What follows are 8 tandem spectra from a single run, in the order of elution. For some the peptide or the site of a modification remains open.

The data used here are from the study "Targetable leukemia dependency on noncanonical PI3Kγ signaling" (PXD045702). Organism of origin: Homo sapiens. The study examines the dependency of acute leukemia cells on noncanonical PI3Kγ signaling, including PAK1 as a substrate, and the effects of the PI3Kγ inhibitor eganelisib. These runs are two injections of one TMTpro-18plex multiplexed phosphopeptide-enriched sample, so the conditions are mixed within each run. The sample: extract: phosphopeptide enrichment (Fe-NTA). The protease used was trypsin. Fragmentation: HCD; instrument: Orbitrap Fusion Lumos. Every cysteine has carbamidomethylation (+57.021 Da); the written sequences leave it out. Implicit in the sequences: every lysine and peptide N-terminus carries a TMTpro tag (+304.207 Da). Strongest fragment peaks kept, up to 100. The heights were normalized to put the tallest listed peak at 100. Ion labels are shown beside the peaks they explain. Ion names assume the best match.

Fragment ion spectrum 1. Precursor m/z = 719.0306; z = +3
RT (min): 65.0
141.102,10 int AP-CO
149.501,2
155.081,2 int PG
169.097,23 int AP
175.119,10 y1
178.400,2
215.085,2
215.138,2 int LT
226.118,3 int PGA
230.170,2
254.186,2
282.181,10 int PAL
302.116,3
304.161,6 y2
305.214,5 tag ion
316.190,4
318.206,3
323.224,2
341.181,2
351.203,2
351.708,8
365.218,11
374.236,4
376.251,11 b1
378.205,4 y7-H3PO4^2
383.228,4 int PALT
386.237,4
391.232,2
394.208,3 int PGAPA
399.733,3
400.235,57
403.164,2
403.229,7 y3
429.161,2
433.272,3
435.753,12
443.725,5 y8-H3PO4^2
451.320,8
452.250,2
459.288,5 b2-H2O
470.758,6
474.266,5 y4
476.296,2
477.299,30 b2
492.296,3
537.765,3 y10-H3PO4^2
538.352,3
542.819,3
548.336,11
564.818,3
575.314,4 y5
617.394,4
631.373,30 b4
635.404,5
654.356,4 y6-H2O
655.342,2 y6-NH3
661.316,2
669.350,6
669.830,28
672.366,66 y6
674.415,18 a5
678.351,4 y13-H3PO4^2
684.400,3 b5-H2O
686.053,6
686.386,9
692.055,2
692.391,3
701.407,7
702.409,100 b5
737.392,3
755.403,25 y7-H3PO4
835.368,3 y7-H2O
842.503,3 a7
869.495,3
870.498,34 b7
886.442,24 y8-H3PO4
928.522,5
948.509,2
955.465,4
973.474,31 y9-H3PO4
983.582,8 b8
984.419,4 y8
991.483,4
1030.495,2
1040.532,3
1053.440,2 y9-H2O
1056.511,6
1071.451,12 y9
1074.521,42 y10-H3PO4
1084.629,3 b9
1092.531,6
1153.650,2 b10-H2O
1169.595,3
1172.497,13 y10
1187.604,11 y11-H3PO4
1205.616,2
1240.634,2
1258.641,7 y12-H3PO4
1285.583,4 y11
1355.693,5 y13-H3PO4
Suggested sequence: ATPGAPALTSMT[+79.9663]PTAVER (99%)
Calculated monoisotopic mass: 2154.0717 Da; Precursor error: -0.8 ppm; Protein's organism: Homo sapiens

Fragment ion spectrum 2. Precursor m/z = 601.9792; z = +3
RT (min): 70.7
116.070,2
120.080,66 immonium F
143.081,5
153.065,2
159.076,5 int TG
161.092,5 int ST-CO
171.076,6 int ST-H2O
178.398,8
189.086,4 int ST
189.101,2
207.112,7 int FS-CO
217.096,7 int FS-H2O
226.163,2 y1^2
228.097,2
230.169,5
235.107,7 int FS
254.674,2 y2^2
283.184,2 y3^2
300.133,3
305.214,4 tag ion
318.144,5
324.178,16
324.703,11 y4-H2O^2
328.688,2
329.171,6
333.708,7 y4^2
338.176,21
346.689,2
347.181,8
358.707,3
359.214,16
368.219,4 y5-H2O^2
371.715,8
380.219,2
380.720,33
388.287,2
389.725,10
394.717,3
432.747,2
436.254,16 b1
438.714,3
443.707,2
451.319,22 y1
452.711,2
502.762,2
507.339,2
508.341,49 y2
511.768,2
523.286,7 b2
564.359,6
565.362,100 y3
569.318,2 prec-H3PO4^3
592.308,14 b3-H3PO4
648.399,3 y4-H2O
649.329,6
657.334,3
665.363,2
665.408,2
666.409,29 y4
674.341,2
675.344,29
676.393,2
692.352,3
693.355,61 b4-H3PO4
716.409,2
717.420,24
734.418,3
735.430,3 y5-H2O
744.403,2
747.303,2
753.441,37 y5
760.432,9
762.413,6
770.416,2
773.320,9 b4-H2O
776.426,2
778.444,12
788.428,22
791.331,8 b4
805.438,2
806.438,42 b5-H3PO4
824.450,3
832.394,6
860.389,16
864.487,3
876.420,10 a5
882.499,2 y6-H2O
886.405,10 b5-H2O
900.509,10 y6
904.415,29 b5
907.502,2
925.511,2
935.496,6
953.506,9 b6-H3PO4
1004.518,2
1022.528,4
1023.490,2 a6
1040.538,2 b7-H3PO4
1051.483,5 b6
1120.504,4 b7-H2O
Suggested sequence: MSS[+79.9663]TIFSTGGK (95%)
Calculated monoisotopic mass: 1802.9135 Da; Precursor error: +1.3 ppm; Protein's organism: Homo sapiens

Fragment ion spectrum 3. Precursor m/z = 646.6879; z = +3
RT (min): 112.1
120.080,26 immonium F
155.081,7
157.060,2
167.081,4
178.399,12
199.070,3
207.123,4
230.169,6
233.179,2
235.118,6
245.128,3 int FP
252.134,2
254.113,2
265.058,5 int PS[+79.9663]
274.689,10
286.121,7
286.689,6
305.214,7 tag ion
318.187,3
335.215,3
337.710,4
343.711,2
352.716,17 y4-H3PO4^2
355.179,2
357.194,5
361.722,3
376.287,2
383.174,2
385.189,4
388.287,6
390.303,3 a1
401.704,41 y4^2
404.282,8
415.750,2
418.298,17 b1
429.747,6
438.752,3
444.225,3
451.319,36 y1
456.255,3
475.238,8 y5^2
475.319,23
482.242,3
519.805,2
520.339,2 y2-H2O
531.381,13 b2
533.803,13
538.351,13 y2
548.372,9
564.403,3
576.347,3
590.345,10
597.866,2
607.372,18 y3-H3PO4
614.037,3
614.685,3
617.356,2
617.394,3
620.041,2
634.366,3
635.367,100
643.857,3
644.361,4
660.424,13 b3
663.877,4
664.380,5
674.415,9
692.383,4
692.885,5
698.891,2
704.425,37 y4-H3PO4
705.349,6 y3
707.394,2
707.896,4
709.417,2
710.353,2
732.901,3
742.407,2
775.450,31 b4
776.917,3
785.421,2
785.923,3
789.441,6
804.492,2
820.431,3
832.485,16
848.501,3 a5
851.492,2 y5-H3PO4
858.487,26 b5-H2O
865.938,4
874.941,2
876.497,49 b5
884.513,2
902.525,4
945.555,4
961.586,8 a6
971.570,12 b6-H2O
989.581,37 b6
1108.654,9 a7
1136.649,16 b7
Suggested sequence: LLEDTLFPS[+79.9663]SK (98%)
Calculated monoisotopic mass: 1937.0408 Da; Precursor error: +0.6 ppm; Protein's organism: Homo sapiens

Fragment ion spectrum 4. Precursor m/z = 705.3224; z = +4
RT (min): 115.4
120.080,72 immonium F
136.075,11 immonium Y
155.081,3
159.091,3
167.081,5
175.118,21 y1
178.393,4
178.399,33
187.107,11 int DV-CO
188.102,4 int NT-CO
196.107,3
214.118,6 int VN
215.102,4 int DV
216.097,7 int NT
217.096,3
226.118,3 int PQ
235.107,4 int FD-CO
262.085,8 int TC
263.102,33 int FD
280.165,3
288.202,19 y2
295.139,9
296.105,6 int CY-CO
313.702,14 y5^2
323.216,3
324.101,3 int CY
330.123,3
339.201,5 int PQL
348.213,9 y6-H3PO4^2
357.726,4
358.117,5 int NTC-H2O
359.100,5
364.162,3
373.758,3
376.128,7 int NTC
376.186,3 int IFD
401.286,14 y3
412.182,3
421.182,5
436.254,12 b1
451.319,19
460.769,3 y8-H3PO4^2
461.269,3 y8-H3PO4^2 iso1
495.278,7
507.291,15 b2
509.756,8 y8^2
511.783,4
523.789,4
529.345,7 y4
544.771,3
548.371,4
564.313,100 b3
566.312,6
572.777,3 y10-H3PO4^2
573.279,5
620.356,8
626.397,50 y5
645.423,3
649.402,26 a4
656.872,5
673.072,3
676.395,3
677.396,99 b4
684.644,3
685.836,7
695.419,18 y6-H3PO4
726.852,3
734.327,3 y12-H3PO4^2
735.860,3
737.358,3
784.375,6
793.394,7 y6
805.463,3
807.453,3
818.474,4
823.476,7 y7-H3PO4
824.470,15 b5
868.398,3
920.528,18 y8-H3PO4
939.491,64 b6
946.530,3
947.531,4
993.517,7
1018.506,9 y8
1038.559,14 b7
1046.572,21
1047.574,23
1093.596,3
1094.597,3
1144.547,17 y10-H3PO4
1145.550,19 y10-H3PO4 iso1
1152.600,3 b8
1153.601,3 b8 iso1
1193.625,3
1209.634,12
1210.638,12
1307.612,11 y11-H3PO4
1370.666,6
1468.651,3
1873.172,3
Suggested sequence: MAGIFDVNTCYGS[+79.9663]PQS[+79.9663]PQLIR (99%)
Calculated monoisotopic mass: 2817.2593 Da; Precursor error: +0.4 ppm; Protein's organism: Homo sapiens

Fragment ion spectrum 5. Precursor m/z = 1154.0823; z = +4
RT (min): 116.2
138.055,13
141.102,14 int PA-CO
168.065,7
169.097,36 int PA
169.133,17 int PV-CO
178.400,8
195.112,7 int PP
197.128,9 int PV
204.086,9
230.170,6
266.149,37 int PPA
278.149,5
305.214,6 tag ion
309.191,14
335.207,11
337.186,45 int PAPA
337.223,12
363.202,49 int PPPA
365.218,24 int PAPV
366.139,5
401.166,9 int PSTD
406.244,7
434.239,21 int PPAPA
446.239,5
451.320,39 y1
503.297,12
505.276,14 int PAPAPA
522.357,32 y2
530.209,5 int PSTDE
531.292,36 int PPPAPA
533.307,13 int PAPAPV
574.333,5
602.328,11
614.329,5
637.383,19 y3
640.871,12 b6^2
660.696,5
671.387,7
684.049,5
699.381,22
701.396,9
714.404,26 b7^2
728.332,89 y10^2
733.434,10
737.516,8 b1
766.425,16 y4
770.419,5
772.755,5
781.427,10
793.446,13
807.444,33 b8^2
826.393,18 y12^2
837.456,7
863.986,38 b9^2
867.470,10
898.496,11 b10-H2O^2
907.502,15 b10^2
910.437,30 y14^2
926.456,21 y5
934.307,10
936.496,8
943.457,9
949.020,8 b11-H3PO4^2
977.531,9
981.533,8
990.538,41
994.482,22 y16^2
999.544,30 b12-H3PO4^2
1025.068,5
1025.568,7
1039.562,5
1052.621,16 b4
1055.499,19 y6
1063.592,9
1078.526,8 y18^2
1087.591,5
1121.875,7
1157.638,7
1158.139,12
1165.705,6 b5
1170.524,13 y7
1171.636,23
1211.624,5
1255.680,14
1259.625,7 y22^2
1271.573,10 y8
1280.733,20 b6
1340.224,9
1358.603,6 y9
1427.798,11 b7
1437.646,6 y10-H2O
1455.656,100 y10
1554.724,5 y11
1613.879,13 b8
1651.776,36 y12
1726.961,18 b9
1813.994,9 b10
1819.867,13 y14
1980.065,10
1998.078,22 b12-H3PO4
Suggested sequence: KAEDLDFWLST[+79.9663]TPPPAPAPAPAPVPSTDECEDAK (55%); alternatively KAEDLDFWLSTT[+79.9663]PPPAPAPAPAPVPSTDECEDAK (35%); alternatively KAEDLDFWLS[+79.9663]TTPPPAPAPAPAPVPSTDECEDAK (10%)
Protein's organism: Homo sapiens

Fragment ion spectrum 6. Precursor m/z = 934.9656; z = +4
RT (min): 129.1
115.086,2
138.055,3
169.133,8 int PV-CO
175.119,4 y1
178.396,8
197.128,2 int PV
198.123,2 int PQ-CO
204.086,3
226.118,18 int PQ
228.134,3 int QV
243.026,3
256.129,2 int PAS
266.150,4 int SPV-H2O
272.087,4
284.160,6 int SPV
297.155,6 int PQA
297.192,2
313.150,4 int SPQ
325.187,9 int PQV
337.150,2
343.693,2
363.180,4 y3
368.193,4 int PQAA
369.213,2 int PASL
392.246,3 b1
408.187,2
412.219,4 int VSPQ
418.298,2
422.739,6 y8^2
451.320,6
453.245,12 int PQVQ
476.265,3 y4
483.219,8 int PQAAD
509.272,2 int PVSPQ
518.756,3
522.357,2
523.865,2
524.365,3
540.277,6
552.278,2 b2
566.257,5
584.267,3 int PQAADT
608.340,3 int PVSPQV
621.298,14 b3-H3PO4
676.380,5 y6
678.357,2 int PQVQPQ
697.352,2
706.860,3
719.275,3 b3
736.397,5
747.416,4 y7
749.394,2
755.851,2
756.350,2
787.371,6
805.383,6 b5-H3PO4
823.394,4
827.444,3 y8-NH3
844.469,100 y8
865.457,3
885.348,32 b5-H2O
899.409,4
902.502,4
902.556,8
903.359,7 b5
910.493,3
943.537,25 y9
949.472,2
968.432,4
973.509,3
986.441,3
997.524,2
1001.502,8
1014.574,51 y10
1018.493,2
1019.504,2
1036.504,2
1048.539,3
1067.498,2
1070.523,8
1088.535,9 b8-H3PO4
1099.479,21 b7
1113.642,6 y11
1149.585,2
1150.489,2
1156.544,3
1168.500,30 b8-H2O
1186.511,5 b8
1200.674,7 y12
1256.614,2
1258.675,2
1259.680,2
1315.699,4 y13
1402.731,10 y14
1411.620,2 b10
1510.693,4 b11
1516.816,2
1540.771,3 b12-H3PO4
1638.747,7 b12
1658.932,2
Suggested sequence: SCS[+79.9663]PSPVSPQVQPQAADTISDSVAVPASLLGMR (99%)
Calculated monoisotopic mass: 3735.8174 Da; Precursor error: +4.3 ppm; Protein's organism: Homo sapiens

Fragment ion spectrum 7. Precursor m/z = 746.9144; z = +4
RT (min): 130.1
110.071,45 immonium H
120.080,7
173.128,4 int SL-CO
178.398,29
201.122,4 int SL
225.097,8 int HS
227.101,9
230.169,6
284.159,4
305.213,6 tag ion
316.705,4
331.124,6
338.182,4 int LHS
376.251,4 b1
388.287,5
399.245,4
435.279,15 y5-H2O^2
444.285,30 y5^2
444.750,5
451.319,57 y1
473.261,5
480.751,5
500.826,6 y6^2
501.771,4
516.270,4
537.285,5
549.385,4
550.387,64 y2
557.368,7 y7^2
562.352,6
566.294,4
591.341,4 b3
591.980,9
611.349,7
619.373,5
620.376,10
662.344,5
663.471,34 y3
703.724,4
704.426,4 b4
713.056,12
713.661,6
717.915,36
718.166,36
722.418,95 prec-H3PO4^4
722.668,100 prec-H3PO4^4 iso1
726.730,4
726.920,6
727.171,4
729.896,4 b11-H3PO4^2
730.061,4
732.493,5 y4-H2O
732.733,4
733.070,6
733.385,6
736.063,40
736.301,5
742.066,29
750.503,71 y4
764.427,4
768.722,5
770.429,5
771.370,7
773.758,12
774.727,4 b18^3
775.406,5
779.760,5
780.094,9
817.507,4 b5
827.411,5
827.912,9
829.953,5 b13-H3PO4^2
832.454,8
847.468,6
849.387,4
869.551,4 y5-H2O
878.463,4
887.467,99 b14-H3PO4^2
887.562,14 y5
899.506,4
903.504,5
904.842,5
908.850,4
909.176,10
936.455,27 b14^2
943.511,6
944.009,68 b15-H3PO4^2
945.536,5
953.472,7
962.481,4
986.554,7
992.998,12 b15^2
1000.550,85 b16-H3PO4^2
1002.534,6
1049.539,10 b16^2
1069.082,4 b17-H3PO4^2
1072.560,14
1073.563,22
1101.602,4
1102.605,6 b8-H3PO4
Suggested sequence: AQSLLS[+79.9663]TDREASIDILHSIVK (70%); alternatively AQSLLST[+79.9663]DREASIDILHSIVK (25%)
Protein's organism: Homo sapiens

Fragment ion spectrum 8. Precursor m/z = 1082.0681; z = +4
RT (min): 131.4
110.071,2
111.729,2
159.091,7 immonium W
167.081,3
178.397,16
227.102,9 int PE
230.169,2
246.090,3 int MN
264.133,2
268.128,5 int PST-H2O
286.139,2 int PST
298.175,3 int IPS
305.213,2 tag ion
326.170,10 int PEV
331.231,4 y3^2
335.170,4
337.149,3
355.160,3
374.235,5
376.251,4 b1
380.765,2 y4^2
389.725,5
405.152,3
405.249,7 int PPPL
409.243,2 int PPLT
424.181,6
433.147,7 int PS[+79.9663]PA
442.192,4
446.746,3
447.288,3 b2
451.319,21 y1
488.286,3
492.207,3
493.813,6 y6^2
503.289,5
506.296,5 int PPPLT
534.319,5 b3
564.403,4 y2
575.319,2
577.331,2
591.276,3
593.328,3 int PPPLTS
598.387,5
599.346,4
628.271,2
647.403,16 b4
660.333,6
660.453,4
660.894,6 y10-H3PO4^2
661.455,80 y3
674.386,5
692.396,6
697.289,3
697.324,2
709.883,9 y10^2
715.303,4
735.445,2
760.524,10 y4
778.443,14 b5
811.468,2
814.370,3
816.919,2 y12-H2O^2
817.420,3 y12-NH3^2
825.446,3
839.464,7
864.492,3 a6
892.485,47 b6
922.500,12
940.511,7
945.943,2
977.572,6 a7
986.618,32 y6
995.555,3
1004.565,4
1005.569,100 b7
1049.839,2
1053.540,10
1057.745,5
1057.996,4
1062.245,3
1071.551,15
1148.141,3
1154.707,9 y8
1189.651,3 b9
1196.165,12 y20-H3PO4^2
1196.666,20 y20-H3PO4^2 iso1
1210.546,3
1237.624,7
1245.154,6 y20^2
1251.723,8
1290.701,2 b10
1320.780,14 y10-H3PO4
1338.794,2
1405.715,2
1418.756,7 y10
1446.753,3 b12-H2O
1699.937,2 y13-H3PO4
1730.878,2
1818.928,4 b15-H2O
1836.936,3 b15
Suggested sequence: AASLMNIPSTSSWSVPPPLTSVFTMPS[+79.9663]PAPEVPLK (99%)
Calculated monoisotopic mass: 4324.2426 Da; Precursor error: +0.2 ppm; Protein's organism: Homo sapiens